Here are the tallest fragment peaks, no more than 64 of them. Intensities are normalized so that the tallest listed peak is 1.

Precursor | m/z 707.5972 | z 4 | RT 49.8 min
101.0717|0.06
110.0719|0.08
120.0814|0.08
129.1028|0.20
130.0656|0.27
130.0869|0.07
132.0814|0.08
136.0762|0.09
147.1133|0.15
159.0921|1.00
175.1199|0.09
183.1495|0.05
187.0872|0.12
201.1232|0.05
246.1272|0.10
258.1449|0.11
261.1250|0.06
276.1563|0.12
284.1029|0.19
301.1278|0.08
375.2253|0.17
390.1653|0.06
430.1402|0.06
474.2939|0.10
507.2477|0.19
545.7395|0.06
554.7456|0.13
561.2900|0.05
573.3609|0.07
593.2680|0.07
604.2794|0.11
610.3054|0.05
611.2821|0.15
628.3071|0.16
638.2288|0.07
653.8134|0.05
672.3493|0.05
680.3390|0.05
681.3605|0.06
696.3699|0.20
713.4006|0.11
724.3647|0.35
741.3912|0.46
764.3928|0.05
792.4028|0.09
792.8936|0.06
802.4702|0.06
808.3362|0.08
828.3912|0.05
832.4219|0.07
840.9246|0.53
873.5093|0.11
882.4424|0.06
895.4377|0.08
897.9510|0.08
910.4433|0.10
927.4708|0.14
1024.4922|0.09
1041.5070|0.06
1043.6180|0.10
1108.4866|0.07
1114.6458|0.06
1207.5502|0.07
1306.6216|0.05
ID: (+42.01)-M(+15.99)RGETTLWNPGC(+57.02)DHAGIATQVVVEK (prob. 0.90)
Formula: C120H191N35O40S2
Mass error: +5.9 ppm
Explained intensity: 42%
Backbone bonds with an ion: 12 of 24
Measured neutral mass: 2826.360 Da
Residues whose order the peaks leave open: M1-W8, G11-H14, G16-I17, T19-Q20
Interpreted peaks: 101.0717 -> imm Q, 110.0719 -> imm H, 129.1028 -> y1-H2O, 130.0869 -> y1-NH3, 147.1133 -> y1, 159.0921 -> imm W, 258.1449 -> y2-H2O, 276.1563 -> y2, 375.2253 -> y3, 430.1402 -> int(PGC(+57.02)D), 474.2939 -> y4, 573.3609 -> y5, 792.4028 -> y15^2, 802.4702 -> y7, 832.4219 -> y16-NH3^2, 840.9246 -> y16^2, 873.5093 -> y8, 897.9510 -> y17^2, 1043.6180 -> y10, 1114.6458 -> y11

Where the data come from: The material is from Homo sapiens. Conditions of this sample: material: liver tissue; method: LC-MS/MS, Q Exactive HF. The proteins underwent trypsin digestion. These are HCD spectra.